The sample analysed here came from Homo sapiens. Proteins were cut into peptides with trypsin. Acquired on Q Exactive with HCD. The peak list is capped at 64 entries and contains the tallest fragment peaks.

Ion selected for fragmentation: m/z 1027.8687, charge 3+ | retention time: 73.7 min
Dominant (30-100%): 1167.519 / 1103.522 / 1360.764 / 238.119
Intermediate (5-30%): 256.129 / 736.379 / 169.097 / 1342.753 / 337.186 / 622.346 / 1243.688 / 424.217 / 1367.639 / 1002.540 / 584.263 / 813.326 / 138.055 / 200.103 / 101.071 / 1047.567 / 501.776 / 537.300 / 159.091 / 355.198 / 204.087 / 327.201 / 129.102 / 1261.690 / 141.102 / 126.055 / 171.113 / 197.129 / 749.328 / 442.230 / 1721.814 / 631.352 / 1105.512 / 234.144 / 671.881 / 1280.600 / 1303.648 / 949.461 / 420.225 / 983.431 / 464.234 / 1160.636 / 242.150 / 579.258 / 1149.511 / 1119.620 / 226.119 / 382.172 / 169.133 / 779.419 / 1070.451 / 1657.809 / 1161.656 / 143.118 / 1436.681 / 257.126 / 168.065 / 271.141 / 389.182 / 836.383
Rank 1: GLAPPHYPTLLTVPASVSLPSGISM[Oxidation]DTESK
Conf.: confident
Modifications: oxidation on M25; Molecular formula: C137H221N33O45S; Theoretical neutral mass: 3080.5740 Da; Precursor mass error: +3.3 ppm; Explained intensity: 67%; Cleavages seen: 16 of 29; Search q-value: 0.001; Protein: Zinc finger protein 384 (ZNF384, Q8TF68); Peptide ends: one end was not made by the enzyme; Order not shown by the fragments: G1-L2, P4-Y7, P8-L10, P14-V17, G22-I23, S24-M25, T27-E28, S29-K30
Peak annotations: {"234.144": "y2", "464.234": "y4", "579.258": "y5", "813.326": "y7", "983.431": "y9", "1070.451": "y10", "1167.519": "y11", "584.263": "y11(2+)", "1280.600": "y12", "1367.639": "y13", "1721.814": "y17", "171.113": "b2", "242.150": "b3", "736.379": "b7", "1047.567": "b10", "1160.636": "b11", "1261.690": "b12", "631.352": "b12(2+)", "1360.764": "b13", "129.102": "y1-H2O", "749.328": "y7-CH4SO", "1103.522": "y11-CH4SO", "1149.511": "y11-H2O", "1243.688": "b12-H2O", "622.346": "b12-H2O(2+)", "1342.753": "b13-H2O", "671.881": "b13-H2O(2+)", "143.118": "a2", "141.102": "int(AP-CO)", "169.097": "int(AP)", "169.133": "int(VP-CO)", "197.129": "int(VP)", "238.119": "int(PAS-H2O)", "256.129": "int(PAS)", "355.198": "int(VPAS)", "442.230": "int(PASVS)"}